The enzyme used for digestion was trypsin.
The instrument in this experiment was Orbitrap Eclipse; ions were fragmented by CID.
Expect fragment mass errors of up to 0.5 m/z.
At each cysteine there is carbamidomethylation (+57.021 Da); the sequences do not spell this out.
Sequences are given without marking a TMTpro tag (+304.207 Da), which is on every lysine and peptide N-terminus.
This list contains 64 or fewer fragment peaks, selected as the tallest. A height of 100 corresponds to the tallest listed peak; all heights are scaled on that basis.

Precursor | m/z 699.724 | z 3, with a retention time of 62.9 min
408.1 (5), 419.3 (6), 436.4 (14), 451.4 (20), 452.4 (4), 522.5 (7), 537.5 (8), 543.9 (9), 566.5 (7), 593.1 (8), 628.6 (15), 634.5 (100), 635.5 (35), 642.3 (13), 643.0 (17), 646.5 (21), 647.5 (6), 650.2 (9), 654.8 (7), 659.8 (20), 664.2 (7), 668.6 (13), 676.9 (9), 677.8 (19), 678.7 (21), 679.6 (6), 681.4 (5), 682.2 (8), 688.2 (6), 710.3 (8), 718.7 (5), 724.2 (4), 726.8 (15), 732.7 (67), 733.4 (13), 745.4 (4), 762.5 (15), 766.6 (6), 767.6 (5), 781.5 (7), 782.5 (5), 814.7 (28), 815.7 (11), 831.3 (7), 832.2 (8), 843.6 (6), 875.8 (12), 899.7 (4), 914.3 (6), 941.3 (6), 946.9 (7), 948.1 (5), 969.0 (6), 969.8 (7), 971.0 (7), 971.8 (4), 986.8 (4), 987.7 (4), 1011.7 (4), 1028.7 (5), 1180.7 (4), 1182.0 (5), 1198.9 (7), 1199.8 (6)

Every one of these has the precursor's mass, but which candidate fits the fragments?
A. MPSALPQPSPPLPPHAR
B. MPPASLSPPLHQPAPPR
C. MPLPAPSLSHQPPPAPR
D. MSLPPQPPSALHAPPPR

The answer is C.

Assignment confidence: 0.99
Peaks accounted for:
m/z 436.4: b1
m/z 537.5: y5
m/z 634.5: y6
m/z 635.5: y6 iso1
m/z 642.3: y12^2+
m/z 646.5: b3
m/z 647.5: b3 iso1
m/z 659.8: b10-H2O^2+
m/z 668.6: b10^2+
m/z 726.8: y14^2+
m/z 732.7: b11^2+
m/z 762.5: y7
m/z 814.7: b5
m/z 815.7: b5 iso1
m/z 899.7: y8
m/z 986.8: y9
m/z 1198.9: b9
m/z 1199.8: b9 iso1